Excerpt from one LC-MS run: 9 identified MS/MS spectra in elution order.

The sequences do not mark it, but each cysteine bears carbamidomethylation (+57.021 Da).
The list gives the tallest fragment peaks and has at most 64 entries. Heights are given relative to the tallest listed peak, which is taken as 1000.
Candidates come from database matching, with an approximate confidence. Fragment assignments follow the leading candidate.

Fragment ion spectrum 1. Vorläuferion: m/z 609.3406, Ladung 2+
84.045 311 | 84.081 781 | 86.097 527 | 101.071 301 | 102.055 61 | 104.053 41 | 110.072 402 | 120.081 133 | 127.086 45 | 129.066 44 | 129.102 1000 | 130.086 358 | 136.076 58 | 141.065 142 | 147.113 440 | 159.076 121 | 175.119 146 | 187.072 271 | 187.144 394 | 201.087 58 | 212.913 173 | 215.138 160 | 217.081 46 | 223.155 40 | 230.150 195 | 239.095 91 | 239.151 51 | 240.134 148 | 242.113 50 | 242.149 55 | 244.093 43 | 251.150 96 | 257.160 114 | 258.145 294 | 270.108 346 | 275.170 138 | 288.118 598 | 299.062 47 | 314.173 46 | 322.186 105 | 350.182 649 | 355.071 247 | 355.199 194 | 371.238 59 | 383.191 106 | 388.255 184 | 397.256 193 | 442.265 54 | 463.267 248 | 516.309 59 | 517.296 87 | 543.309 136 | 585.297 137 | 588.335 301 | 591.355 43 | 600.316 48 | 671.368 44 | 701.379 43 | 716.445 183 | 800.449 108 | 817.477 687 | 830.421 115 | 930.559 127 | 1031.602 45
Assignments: {"Imm-E-H2O": 84.045, "Imm-K-NH3": 84.081, "Imm-L/I": 86.097, "Imm-Q": 101.071, "Imm-E": 102.055, "y1-H2O": 129.102, "y1-NH3": 130.086, "y1": 147.113, "a2": 159.076, "b2": 187.072, "y2-H2O": 257.160, "y2-NH3": 258.145, "b3-H2O": 270.108, "y2": 275.170, "b3": 288.118, "AEL internal": 314.173, "b4-H2O": 383.191, "y3": 388.255, "KAEL internal": 442.265, "y9++": 516.309, "y4": 517.296, "y5": 588.335, "b7": 701.379, "y7-NH3": 800.449, "y7": 817.477, "b8": 830.421, "y8": 930.559, "y9": 1031.602}
Possible identities:
  ADTITKAELQK | high
Molecular formula: C52H92N14O19
Explained intensity: 61%
Backbone bonds with an ion: 8 of 10
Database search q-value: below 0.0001
Species: Dreissena polymorpha
Order taken from the database: A1-D2, T5-K6

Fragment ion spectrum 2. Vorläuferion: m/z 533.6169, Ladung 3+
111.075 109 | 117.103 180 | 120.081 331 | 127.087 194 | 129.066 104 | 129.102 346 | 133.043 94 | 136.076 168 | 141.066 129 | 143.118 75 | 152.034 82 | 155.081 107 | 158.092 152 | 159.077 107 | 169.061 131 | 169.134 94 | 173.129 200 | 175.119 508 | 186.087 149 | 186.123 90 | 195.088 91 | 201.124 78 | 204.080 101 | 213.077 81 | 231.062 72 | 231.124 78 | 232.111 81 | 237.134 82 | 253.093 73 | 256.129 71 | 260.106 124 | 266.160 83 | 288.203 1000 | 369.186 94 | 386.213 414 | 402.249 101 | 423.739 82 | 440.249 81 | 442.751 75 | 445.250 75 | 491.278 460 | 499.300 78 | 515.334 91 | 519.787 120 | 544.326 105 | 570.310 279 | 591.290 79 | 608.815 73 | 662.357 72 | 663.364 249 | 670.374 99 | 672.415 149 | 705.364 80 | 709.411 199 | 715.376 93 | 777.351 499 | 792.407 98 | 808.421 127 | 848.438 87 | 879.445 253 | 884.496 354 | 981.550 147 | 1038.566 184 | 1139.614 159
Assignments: {"Imm-C(cam)": 133.043, "y1-NH3": 158.092, "y1": 175.119, "a2": 232.111, "TGP internal": 256.129, "b2": 260.106, "PDKV internal": 440.249, "y8++": 442.751, "y4": 445.250, "y9++": 491.278, "y10++": 519.787, "y5": 544.326, "y11++": 570.310, "y13++": 670.374, "y6": 672.415, "y8": 884.496, "y9": 981.550, "y10": 1038.566, "y11": 1139.614}
Possible identities:
  VCSITGPPDKVQAAR | high
Molecular formula: C67H115N21O22S
Explained intensity: 32%
Backbone bonds with an ion: 9 of 14
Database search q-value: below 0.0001
Order taken from the database: V1-C2, S3-I4, P8-D9, Q12-A14

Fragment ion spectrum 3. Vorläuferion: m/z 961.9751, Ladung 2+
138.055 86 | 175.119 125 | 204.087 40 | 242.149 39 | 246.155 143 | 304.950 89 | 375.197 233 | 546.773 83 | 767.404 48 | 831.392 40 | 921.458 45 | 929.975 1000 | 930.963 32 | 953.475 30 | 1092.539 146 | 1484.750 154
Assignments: {"y1": 175.119, "b2": 242.149, "y2": 246.155, "y3": 375.197, "y9++": 546.773, "b7-CH4SO": 767.404, "b7": 831.392, "prec-CH4SO++": 929.975, "y9": 1092.539, "b13-CH4SO": 1484.750}
Possible identities:
  LQAQM[Oxidation]KDFGRELDEAR | fairly high
Molecular formula: C80H131N25O28S
Explained intensity: 86%
Backbone bonds with an ion: 5 of 15
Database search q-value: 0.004
Species: Dreissena polymorpha
Order taken from the database: L1-Q2, A3-D7, F8-D13

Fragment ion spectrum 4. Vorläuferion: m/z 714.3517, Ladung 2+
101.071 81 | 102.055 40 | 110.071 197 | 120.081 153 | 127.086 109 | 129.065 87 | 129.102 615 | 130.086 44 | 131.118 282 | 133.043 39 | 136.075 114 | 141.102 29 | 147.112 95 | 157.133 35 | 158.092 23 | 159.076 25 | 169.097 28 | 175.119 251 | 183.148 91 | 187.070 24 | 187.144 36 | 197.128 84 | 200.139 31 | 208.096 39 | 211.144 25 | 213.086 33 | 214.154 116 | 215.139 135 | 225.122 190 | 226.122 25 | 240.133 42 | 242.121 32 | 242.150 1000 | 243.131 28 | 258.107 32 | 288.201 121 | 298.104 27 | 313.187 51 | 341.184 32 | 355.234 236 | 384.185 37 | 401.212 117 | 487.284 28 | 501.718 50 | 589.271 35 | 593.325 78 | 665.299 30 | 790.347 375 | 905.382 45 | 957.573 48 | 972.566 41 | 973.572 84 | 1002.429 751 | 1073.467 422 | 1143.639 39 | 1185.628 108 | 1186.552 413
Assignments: {"Imm-Q": 101.071, "Imm-E": 102.055, "AP-CO internal": 141.102, "y1-NH3": 158.092, "AP internal": 169.097, "y1": 175.119, "PD internal": 213.086, "a2": 214.154, "b2-NH3": 225.122, "b2": 242.150, "QIA internal": 313.187, "b3": 355.234, "y3-NH3": 384.185, "y3": 401.212, "y9++": 501.718, "y5": 589.271, "y7": 790.347, "y8": 905.382, "y9": 1002.429, "y10": 1073.467, "y11": 1186.552}
Possible identities:
  IQIAPDSNGMPER | high
Molecular formula: C59H98N18O21S
Explained intensity: 59%
Backbone bonds with an ion: 8 of 12
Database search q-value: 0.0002
Order taken from the database: I1-Q2, S7-N8, G9-M10, P11-E12

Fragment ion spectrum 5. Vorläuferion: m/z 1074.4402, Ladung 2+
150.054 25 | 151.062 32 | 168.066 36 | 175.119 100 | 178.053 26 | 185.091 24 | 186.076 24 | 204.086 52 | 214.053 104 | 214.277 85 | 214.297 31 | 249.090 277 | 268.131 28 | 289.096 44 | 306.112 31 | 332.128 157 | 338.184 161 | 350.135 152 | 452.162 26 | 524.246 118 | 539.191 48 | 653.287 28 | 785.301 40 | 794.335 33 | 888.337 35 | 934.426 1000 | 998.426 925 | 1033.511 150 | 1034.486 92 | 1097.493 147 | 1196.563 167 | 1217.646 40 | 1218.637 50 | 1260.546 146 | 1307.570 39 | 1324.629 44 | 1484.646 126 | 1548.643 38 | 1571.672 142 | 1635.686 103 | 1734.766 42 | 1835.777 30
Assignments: {"y1": 175.119, "b2-CH4SO": 185.091, "b2": 249.090, "CQ internal": 289.096, "b3-H2O": 332.128, "y2": 338.184, "b3": 350.135, "CQY internal": 452.162, "y4": 524.246, "YSCQ internal": 539.191, "y5": 653.287, "b7": 888.337, "y8-CH4SO": 934.426, "y8": 998.426, "y9": 1097.493, "y10-CH4SO": 1196.563, "y10": 1260.546, "y12-CH4SO": 1484.646, "y12": 1548.643, "y13-CH4SO": 1571.672, "y13": 1635.686}
Possible identities:
  TM[Oxidation]TYSCQYVPTM[Oxidation]EGEYR | high
Molecular formula: C90H134N22O33S3
Explained intensity: 79%
Backbone bonds with an ion: 11 of 16
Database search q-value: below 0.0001
Species: Dreissena polymorpha
Order taken from the database: T1-M2, C6-Q7, P10-M12, G14-E15

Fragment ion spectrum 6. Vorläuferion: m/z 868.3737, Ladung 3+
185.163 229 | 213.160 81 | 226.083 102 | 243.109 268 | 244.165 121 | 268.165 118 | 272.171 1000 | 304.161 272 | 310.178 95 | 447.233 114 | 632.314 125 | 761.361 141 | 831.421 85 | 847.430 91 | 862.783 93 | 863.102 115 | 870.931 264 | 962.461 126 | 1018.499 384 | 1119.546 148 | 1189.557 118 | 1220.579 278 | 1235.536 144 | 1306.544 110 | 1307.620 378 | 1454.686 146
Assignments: {"b2-NH3": 226.083, "b2": 243.109, "y2": 310.178, "y3": 447.233, "y5": 632.314, "y6": 761.361, "y9": 1018.499, "y10": 1119.546, "y11": 1220.579, "y12": 1307.620, "y13": 1454.686}
Possible identities:
  NQGQCGSCWAFSTTGSIEGQHYK | fairly high
Molecular formula: C109H159N33O38S2
Explained intensity: 42%
Backbone bonds with an ion: 10 of 22
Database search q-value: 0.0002
Species: Dreissena polymorpha
Order taken from the database: N1-Q2, G3-A10, G15-I17, G19-Q20, Y22-K23

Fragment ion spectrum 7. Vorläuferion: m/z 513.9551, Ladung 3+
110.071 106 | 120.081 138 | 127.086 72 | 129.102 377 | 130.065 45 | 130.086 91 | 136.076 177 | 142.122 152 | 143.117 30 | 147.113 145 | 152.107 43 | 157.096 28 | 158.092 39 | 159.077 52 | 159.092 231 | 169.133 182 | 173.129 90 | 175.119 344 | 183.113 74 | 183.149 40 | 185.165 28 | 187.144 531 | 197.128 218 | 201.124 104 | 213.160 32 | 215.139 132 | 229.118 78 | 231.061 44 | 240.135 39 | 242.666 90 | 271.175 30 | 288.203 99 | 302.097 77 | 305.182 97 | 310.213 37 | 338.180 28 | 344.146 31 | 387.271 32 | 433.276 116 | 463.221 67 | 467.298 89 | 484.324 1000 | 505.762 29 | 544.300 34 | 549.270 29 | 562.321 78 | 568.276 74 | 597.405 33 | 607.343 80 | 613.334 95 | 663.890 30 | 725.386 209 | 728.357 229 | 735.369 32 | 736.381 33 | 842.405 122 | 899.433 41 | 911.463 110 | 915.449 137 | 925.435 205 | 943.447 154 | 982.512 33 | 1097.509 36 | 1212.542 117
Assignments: {"b2-NH3++": 127.086, "y1-NH3": 158.092, "y1": 175.119, "y4++": 242.666, "y2-NH3": 271.175, "y2": 288.203, "IPV internal": 310.213, "DEV internal": 344.146, "y3": 387.271, "b8-H2O++": 463.221, "y4-NH3": 467.298, "y4": 484.324, "y5": 597.405, "b5": 613.334, "b6": 728.357, "b7": 842.405, "a8": 915.449, "b8-H2O": 925.435, "b8": 943.447}
Possible identities:
  LRDEVDNTIPVLR | high
Molecular formula: C66H114N20O22
Explained intensity: 39%
Backbone bonds with an ion: 8 of 12
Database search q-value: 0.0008
Species: Dreissena polymorpha
Order taken from the database: L1-V5

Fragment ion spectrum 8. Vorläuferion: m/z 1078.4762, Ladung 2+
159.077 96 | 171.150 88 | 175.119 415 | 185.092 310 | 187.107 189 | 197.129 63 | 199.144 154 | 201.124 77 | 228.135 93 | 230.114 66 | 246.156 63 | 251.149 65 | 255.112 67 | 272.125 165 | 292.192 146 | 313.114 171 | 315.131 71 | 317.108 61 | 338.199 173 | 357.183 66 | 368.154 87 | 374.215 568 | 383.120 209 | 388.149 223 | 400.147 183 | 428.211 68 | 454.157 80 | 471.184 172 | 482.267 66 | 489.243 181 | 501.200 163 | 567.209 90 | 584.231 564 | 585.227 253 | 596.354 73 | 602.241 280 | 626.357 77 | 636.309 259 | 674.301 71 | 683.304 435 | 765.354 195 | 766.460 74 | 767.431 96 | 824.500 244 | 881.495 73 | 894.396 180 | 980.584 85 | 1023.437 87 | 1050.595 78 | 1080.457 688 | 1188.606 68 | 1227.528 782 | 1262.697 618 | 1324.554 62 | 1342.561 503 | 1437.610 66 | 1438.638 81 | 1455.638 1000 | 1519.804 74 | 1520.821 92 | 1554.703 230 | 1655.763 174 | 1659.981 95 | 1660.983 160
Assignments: {"AS internal": 159.077, "y1": 175.119, "b2": 185.092, "TV internal": 201.124, "y2": 246.156, "b3": 272.125, "DQA internal": 315.131, "SND internal": 317.108, "b4-H2O": 368.154, "y3": 374.215, "ASND internal": 388.149, "y4": 489.243, "b5": 501.200, "b6-H2O": 584.231, "b6": 602.241, "y5": 636.309, "b7-H2O": 683.304, "y6": 765.354, "y7": 894.396, "y8": 1023.437, "y9": 1080.457, "y10": 1227.528, "y11-H2O": 1324.554, "y11": 1342.561, "y12": 1455.638, "y13": 1554.703, "y14": 1655.763}
Possible identities:
  [Acetyl]-AASNDTVLDFGEEEFDQAR | high
Molecular formula: C91H134N24O37
Explained intensity: 63%
Backbone bonds with an ion: 16 of 18
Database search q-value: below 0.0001
Species: Dreissena polymorpha
Order taken from the database: A1-A2, N4-D5

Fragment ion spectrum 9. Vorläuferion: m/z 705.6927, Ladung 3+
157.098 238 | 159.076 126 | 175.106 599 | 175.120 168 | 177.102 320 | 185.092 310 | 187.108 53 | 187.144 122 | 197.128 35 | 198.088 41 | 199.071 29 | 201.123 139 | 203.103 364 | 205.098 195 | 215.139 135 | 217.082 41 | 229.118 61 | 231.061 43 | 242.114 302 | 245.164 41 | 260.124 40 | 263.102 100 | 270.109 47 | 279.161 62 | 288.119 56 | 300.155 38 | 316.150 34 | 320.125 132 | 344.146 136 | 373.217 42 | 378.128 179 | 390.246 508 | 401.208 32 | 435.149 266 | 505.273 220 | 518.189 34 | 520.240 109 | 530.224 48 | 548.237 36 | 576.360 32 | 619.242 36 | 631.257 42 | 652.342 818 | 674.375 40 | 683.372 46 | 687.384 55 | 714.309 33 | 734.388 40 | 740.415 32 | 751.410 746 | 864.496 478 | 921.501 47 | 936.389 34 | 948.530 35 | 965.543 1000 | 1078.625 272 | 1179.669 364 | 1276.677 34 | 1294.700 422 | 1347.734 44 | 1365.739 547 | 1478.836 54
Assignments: {"TG internal": 159.076, "a2": 175.106, "y1": 175.120, "GF-CO internal": 177.102, "b2-H2O": 185.092, "TL-CO internal": 187.144, "TL-H2O internal": 197.128, "DT-H2O internal": 199.071, "DI-CO internal": 201.123, "b2": 203.103, "GF internal": 205.098, "TL internal": 215.139, "DT internal": 217.082, "DI internal": 229.118, "DD internal": 231.061, "b3-H2O": 242.114, "b3": 260.124, "FD internal": 263.102, "ADT-H2O internal": 270.109, "ADT internal": 288.119, "DIA internal": 300.155, "GFD internal": 320.125, "DDI internal": 344.146, "y3-NH3": 373.217, "FDD internal": 378.128, "y3": 390.246, "GFDD internal": 435.149, "y4": 505.273, "b6-H2O": 619.242, "y5": 652.342, "y12++": 683.372, "y6-NH3": 734.388, "y6": 751.410, "y7": 864.496, "b9": 936.389, "y8": 965.543, "y9": 1078.625, "y10": 1179.669, "y11": 1294.700, "y12-H2O": 1347.734, "y12": 1365.739}
Possible identities:
  TTGFDDIADTLTLVFDSKR | high
Molecular formula: C93H147N23O33
Explained intensity: 89%
Backbone bonds with an ion: 13 of 18
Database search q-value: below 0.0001
Species: Dreissena polymorpha
Order taken from the database: F4-I7, S17-K18

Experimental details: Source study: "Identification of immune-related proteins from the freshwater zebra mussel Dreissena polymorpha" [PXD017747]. The sample was sourced from Dreissena polymorpha. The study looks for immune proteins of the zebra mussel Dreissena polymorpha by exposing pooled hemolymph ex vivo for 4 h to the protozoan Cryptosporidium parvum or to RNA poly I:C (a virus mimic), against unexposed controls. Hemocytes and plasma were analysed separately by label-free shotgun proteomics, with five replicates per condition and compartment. The proteins had been digested by trypsin. The instrument in this experiment was Q Exactive HF.